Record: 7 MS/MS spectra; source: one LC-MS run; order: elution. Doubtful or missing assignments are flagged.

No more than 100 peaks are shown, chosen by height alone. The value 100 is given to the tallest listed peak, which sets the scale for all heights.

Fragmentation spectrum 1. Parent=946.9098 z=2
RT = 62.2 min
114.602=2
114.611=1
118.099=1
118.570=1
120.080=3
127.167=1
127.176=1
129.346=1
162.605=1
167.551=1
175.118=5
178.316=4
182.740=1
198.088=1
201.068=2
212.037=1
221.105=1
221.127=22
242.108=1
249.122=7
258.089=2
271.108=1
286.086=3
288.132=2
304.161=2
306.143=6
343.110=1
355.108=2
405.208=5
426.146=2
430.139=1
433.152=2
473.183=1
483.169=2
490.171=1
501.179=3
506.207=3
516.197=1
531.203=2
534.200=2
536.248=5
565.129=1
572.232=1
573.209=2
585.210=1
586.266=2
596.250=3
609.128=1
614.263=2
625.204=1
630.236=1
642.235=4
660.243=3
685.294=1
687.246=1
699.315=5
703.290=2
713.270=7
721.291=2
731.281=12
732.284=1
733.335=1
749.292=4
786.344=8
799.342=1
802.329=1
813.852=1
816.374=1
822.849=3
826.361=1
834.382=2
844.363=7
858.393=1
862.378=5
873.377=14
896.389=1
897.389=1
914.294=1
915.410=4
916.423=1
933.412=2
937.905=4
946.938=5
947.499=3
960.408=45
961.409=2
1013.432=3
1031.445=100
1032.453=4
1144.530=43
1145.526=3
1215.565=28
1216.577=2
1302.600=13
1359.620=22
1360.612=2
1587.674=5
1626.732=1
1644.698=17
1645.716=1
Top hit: TFGC[+125.0477]GSAIASSSYMTER
Probability: 99%
Explained peaks: 120.08 -> immonium F, 175.12 -> y1, 221.13 -> a2, 249.12 -> b2, 258.09 -> internal GC[+125.0477]-CO, 286.09 -> internal GC[+125.0477], 288.13 -> b3-H2O, 304.16 -> y2, 306.14 -> b3, 405.21 -> y3, 430.14 -> internal GC[+125.0477]GS, 433.15 -> internal FGC[+125.0477], 490.17 -> internal FGC[+125.0477]G, 506.21 -> a4, 516.20 -> b4-H2O, 534.20 -> b4, 536.25 -> y4, 573.21 -> b5-H2O, 660.24 -> b6-H2O, 699.32 -> y5, 731.28 -> b7-H2O, 732.28 -> b7-H2O+i, 749.29 -> b7, 786.34 -> y6, 813.85 -> y15-H2O²⁺, 822.85 -> y15²⁺, 834.38 -> a8, 844.36 -> b8-H2O, 862.38 -> b8, 873.38 -> y7, 896.39 -> y16²⁺, 915.41 -> b9-H2O, 933.41 -> b9, 937.91 -> p-H2O²⁺, 960.41 -> y8, 961.41 -> y8+i, 1013.43 -> y9-H2O, 1031.45 -> y9, 1032.45 -> y9+i, 1144.53 -> y10, 1145.53 -> y10+i, 1215.57 -> y11, 1216.58 -> y11+i, 1302.60 -> y12, 1359.62 -> y13, 1587.67 -> y14, 1644.70 -> y15

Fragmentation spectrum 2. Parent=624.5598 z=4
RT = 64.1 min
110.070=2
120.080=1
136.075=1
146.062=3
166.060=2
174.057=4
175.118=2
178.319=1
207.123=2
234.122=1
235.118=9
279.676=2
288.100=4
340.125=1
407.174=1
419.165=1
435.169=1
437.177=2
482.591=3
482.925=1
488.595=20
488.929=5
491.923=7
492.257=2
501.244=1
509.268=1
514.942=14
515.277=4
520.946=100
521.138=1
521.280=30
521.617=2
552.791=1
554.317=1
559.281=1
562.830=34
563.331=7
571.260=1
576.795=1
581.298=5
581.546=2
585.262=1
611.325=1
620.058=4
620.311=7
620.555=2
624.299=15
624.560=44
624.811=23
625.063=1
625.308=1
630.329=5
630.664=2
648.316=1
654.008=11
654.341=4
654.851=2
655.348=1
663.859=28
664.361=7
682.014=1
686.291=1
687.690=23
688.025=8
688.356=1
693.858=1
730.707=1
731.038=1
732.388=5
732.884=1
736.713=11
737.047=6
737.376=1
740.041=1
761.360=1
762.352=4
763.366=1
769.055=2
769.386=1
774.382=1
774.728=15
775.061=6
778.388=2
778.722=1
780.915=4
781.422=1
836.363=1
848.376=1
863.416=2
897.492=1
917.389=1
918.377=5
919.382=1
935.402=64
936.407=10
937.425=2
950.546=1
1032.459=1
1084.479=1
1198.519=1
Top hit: [+42.0106]-MNFTAGRDPHSDPLNLENIRR
Probability: 98%
Explained peaks: 110.07 -> immonium H, 120.08 -> immonium F, 146.06 -> a1, 174.06 -> b1, 175.12 -> y1, 207.12 -> internal PH-CO, 235.12 -> internal PH, 279.68 -> y4²⁺, 288.10 -> b2, 340.13 -> internal HSD, 407.17 -> a3, 435.17 -> b3, 437.18 -> internal DPHS, 488.60 -> y12³⁺, 488.93 -> y12³⁺+i, 520.95 -> y13³⁺, 521.28 -> y13³⁺+i, 521.62 -> y13³⁺+2i, 554.32 -> y9-NH3²⁺, 562.83 -> y9²⁺, 563.33 -> y9²⁺+i, 581.30 -> y20⁴⁺, 581.55 -> y20⁴⁺+i, 585.26 -> b10²⁺, 611.33 -> y15³⁺, 620.06 -> p-H2O⁴⁺, 620.31 -> p-H2O⁴⁺+i, 624.56 -> p⁴⁺, 624.81 -> p⁴⁺+i, 625.06 -> p⁴⁺+2i, 625.31 -> p⁴⁺+3i, 630.33 -> y16³⁺, 630.66 -> y16³⁺+i, 654.01 -> y17³⁺, 654.34 -> y17³⁺+i, 663.86 -> y11²⁺, 664.36 -> y11²⁺+i, 686.29 -> b12²⁺, 687.69 -> y18³⁺, 688.03 -> y18³⁺+i, 688.36 -> y18³⁺+2i, 732.39 -> y12²⁺, 732.88 -> y12²⁺+i, 736.71 -> y19³⁺, 737.05 -> y19³⁺+i, 737.38 -> y19³⁺+2i, 774.73 -> y20³⁺, 775.06 -> y20³⁺+i, 780.92 -> y13²⁺, 781.42 -> y13²⁺+i, 848.38 -> b15²⁺, 897.49 -> y7-NH3, 917.39 -> b8-H2O, 918.38 -> b8-NH3, 919.38 -> b8-NH3+i, 935.40 -> b8, 936.41 -> b8+i, 1032.46 -> b9

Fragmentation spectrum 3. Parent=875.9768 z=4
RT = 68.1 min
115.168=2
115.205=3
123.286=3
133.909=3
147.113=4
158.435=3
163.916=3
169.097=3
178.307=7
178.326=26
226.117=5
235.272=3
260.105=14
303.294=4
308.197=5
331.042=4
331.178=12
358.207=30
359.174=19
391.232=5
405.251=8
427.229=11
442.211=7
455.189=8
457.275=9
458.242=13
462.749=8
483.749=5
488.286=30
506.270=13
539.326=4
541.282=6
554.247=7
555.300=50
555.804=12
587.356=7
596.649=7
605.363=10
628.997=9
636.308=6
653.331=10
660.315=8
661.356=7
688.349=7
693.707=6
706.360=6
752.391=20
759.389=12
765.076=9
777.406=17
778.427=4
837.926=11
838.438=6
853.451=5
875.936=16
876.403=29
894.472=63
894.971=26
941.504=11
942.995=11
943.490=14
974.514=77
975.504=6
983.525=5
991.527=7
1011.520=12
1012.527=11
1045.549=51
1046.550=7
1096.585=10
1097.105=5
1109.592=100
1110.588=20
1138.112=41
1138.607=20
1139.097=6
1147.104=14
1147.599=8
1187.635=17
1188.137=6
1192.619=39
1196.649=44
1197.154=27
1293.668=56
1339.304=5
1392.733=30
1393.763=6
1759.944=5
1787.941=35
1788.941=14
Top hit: RAPTPTSAAASPALSSAHIPPPITVPAGNDVVVPNK
Probability: 90%
Explained peaks: 147.11 -> y1, 169.10 -> internal AP, 226.12 -> internal PAG, 308.20 -> internal IPP, 358.21 -> y3, 405.25 -> internal IPPP, 427.23 -> b9²⁺, 455.19 -> internal PAGND, 457.28 -> y4, 462.75 -> b10²⁺, 506.27 -> b11²⁺, 539.33 -> y5-NH3, 555.30 -> y11²⁺, 555.80 -> y11²⁺+i, 596.65 -> b19³⁺, 605.36 -> internal PPPITV, 629.00 -> b20³⁺, 661.36 -> b21³⁺, 693.71 -> b22³⁺, 765.08 -> b24³⁺, 837.93 -> b18²⁺, 853.45 -> b9, 894.47 -> b19²⁺, 894.97 -> b19²⁺+i, 941.50 -> y9, 943.00 -> b20²⁺, 943.49 -> b20²⁺+i, 983.53 -> a11, 991.53 -> b21²⁺, 1011.52 -> b11, 1012.53 -> b11+i, 1096.59 -> b23²⁺, 1109.59 -> y11, 1110.59 -> y11+i, 1138.11 -> b24-H2O²⁺, 1138.61 -> b24-H2O²⁺+i, 1147.10 -> b24²⁺, 1147.60 -> b24²⁺+i, 1187.64 -> b25-H2O²⁺, 1188.14 -> b25-H2O²⁺+i, 1196.65 -> b25²⁺, 1197.15 -> b25²⁺+i, 1759.94 -> a19, 1787.94 -> b19, 1788.94 -> b19+i

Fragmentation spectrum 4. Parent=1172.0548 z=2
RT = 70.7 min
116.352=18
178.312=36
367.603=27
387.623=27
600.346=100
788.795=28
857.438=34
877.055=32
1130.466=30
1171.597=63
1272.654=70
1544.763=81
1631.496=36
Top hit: EAC[+125.0477]WAISNATSGGLQEPSQIR
Probability: 60%
Explained peaks: 600.35 -> y5, 857.44 -> y7, 1272.65 -> y12, 1544.76 -> y15

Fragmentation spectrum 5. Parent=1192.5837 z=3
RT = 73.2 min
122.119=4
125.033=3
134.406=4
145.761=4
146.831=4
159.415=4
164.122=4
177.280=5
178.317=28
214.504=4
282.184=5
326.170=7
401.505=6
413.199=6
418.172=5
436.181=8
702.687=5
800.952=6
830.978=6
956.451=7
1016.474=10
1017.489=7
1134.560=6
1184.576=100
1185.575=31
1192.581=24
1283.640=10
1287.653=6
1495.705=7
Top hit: YASNPPPQTPAASTTPISDPLDAVPAPTEGDAEAVK
Probability: 60%
Explained peaks: 326.17 -> internal DPL, 413.20 -> internal PISD, 418.17 -> b4-H2O, 436.18 -> b4, 956.45 -> b9, 1016.47 -> y10, 1184.58 -> y12, 1185.58 -> y12+i, 1192.58 -> p³⁺, 1283.64 -> y13

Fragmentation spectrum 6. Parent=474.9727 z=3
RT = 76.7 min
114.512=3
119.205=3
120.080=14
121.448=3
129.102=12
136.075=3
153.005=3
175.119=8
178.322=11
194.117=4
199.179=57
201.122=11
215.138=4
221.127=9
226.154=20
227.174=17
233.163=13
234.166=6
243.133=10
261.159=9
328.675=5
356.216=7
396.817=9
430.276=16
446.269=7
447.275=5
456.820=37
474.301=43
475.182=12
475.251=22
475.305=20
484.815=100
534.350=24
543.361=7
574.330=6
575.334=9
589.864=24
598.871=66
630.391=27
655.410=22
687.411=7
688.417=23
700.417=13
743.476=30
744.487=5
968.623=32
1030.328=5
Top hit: LLEVPKLSIAALR
Probability: 99%
Explained peaks: 175.12 -> y1, 199.18 -> a2, 201.12 -> internal LS, 215.14 -> internal LE-CO, 226.15 -> internal PK, 227.17 -> b2, 243.13 -> internal LE, 356.22 -> b3, 430.28 -> y4, 484.82 -> y9²⁺, 534.35 -> y10²⁺, 543.36 -> y5, 589.86 -> y11-H2O²⁺, 598.87 -> y11²⁺, 630.39 -> y6, 655.41 -> y12²⁺, 743.48 -> y7, 968.62 -> y9

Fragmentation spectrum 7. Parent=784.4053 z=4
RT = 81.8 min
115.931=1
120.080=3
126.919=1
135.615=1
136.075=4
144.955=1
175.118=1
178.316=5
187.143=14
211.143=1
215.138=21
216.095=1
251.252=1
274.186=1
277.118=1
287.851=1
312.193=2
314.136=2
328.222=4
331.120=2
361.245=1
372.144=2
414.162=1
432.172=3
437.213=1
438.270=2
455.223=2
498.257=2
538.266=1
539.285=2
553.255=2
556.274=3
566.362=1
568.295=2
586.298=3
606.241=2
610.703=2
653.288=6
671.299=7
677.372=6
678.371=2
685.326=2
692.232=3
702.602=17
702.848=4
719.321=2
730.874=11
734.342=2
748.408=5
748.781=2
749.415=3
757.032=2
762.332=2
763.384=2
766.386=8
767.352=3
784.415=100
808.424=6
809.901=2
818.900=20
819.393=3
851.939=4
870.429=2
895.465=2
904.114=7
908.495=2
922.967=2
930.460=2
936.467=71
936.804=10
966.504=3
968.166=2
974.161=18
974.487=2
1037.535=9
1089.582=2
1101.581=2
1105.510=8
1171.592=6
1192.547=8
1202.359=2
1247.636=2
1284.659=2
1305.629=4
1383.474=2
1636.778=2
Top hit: TLLPTDEYKPGAVLPPHLSPFVDEDEVR
Probability: 99%
Explained peaks: 120.08 -> immonium F, 136.08 -> immonium Y, 175.12 -> y1, 187.14 -> a2, 211.14 -> internal LP, 215.14 -> b2, 274.19 -> y2, 312.19 -> internal LPT, 314.14 -> internal PTD, 328.22 -> b3, 438.27 -> internal PGAVL, 553.26 -> y9²⁺, 606.24 -> internal PTDEY, 677.37 -> b19³⁺, 702.60 -> y25⁴⁺, 702.85 -> y25⁴⁺+i, 730.87 -> y26⁴⁺, 762.33 -> y6, 809.90 -> y14-H2O²⁺, 818.90 -> y14²⁺, 870.43 -> y23³⁺, 904.11 -> y24³⁺, 936.47 -> y25³⁺, 936.80 -> y25³⁺+i, 974.16 -> y26³⁺, 974.49 -> y26³⁺+i, 1037.54 -> y19²⁺, 1101.58 -> y20²⁺, 1105.51 -> y9, 1192.55 -> y10, 1247.64 -> y22²⁺, 1305.63 -> y11, 1636.78 -> y14

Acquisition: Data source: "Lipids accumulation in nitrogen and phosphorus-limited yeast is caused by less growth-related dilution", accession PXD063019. The study's record names Yarrowia lipolytica and Rhodotorula toruloides. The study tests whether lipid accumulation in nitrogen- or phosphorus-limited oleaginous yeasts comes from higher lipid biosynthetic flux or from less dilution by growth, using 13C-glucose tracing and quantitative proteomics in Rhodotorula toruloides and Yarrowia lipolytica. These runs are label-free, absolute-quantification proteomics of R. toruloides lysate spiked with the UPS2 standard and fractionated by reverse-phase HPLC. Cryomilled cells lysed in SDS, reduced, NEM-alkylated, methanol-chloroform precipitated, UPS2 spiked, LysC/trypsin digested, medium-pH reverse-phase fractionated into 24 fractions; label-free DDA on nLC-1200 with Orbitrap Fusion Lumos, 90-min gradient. The sample: strain: IFO0880; material: cells; method: label-free data-dependent acquisition, Orbitrap Fusion Lumos. Protease for the digest: trypsin. Fragmentation was done with HCD.